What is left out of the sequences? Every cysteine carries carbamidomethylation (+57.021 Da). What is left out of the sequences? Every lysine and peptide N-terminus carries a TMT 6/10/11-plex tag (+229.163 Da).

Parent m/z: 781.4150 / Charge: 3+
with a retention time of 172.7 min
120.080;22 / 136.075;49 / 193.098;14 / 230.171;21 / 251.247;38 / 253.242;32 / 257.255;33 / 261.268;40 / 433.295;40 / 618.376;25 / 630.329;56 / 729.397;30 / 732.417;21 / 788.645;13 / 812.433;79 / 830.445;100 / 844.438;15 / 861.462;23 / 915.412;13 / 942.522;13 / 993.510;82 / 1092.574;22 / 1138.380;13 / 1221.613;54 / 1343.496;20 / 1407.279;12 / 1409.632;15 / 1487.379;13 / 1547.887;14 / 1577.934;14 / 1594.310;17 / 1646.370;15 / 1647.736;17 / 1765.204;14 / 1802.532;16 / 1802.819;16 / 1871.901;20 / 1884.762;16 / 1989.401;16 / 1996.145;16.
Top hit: EVGDVTYVELFENGQGK - 0.99
Modified residues: only the fixed ones; Monoisotopic mass: 2341.2207 Da; Cleavages seen: 10 of 16; Source protein: RRM domain-containing protein (MGAL_10B088761, A0A8B6H7K9); Protein positions: 94-110; Precursor neutral mass: 2341.223 Da
Annotated peaks:
120.080: immonium F
136.075: immonium Y
230.171: tag ion
433.295: y2
618.376: y4
630.329: b4
729.397: b5
732.417: y5
812.433: b6-H2O
830.445: b6
844.438: y6-NH3
861.462: y6
993.510: b7
1092.574: b8
1221.613: b9

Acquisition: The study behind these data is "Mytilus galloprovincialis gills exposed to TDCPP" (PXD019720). Species sampled: Mytilus galloprovincialis. The sample: run type: fraction series; material: gills; mixed conditions: control, solvent control (acetone) and TDCPP 10 µg/L at 7 and 28 days; extract: high pH reversed-phase peptide fraction; fraction: fraction 4. Protease for the digest: trypsin. Note that the instrument was LTQ Orbitrap Elite.